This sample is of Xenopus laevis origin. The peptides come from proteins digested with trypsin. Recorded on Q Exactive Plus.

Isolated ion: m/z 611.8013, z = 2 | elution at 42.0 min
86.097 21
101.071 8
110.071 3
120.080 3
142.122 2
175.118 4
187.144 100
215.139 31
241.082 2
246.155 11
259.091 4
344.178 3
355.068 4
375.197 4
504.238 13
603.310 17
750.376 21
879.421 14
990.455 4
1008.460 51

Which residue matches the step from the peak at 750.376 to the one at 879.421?
The residue matching the gap of 129.045 is glutamate (E), residue mass 129.043.

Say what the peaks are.
mz,ion
175.12,y1
246.16,y2
375.20,y3
504.24,y4
603.31,y5
750.38,y6
879.42,y7
1008.46,y8
215.14,b2
344.18,b3
990.46,y8-H2O
187.14,a2
241.08,int EE-H2O
259.09,int EE
86.10,L/I immonium
120.08,F immonium

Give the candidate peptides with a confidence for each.
TIEEFVEEAR - 99%